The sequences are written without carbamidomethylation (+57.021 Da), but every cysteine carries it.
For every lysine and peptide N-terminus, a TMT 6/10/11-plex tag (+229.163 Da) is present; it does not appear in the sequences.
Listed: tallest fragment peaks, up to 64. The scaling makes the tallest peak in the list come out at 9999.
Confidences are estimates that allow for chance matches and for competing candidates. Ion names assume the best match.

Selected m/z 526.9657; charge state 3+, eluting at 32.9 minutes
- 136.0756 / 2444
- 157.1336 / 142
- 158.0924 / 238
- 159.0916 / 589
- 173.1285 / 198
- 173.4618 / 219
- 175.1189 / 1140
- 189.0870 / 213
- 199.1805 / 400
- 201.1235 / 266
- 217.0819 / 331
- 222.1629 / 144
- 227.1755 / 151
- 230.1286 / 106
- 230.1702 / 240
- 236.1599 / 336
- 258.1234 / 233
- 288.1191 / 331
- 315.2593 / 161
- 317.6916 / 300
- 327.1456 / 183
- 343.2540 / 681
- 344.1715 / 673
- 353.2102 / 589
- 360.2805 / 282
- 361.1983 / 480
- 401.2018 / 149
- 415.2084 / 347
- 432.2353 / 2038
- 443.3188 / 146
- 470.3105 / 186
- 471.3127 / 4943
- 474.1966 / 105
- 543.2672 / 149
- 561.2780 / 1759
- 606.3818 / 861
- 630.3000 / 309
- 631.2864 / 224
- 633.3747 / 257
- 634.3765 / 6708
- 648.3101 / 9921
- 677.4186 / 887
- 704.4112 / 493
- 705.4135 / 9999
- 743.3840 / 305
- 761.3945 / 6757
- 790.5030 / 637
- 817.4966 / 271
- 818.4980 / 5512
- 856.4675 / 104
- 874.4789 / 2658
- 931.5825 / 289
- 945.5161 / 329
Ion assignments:
- 705.4135: b4
- 648.3101: y5
- 761.3945: y6
- 634.3765: b3
- 818.4980: b5
- 471.3127: b2
- 874.4789: y7
- 136.0756: Imm-Y
- 432.2353: y3
- 561.2780: y4
- 175.1189: y1
- 677.4186: a4
- 606.3818: a3
- 343.2540: b1
- 344.1715: y2-NH3
- 790.5030: a5
- 159.0916: Imm-W
- 361.1983: y2
- 199.1805: internal II-CO
- 415.2084: y3-NH3
- 217.0819: internal SE
- 288.1191: internal SEA
- 945.5161: y8
- 630.3000: y5-H2O
- 743.3840: y6-H2O
- 931.5825: b6
- 201.1235: internal IS
- 230.1702: cleaved tag
- 158.0924: y1-NH3
- 258.1234: internal AW
- 631.2864: y5-NH3
- 189.0870: internal SE-CO
- 173.1285: internal IS-CO
- 315.2593: a1
- 227.1755: internal II
- 401.2018: internal ISEA
- 543.2672: y4-H2O
- 443.3188: a2
- 230.1286: internal AW-CO
- 474.1966: internal SEAW
- 856.4675: y7-H2O
Best match: LQYAIISEAWR
P(correct): 99%
Mods: only the fixed ones
Theoretical neutral mass: 1577.8769 Da
Precursor mass error: -1.0 ppm
Intensity explained: 95%
From protein: Lambda-crystallin homolog (CRYL1, Q9Y2S2)
Location: 198-208

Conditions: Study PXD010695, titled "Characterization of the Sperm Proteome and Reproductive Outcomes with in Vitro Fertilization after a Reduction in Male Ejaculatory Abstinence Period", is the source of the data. This sample is of Homo sapiens origin. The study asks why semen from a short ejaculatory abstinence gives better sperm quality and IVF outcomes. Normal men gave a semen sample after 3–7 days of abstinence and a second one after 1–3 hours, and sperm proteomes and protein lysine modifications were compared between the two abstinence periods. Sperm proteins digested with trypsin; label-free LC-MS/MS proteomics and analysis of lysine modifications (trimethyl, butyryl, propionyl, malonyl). Cleaved with trypsin. Note that the data were acquired on Orbitrap Fusion with HCD fragmentation.